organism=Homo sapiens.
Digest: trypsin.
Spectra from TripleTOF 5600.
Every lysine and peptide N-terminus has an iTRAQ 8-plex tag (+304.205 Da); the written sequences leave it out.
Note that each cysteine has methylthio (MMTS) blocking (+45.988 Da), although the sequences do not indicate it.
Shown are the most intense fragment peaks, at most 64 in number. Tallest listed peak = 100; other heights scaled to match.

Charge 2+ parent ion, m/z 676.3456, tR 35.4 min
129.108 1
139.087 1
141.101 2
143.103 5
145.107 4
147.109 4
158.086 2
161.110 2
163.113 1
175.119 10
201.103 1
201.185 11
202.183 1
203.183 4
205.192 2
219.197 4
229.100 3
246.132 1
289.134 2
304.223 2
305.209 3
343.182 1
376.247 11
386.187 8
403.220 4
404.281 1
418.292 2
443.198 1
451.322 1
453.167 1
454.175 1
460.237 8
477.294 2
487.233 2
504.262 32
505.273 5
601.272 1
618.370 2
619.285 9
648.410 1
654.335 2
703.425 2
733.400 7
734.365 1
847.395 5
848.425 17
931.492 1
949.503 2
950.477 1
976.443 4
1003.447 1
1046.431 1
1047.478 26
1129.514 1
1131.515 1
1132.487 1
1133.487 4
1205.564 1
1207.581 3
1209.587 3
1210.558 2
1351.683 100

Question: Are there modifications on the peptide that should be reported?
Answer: No, there is none to report.

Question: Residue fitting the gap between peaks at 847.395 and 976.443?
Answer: The separation is 129.048, consistent with glutamate (E) at residue mass 129.043.

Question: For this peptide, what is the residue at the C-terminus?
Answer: R = arginine.

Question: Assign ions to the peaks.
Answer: y1+ 175.119 | y2-NH3+ 289.134 | tag ion 305.209 | b1+ 376.247 | y3-NH3+ 386.187 | a2+ 477.294 | y4-NH3+ 487.233 | y4+ 504.262 | y5-H2O+ 601.272 | b3+ 618.370 | y5+ 619.285 | b4+ 733.400 | y7+ 847.395 | b5+ 848.425 | y8+ 976.443 | parent+ 1351.683

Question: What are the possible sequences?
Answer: AELDDTPMR
Estimated confidence: 0.99
Alternatives: -

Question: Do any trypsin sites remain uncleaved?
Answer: Zero.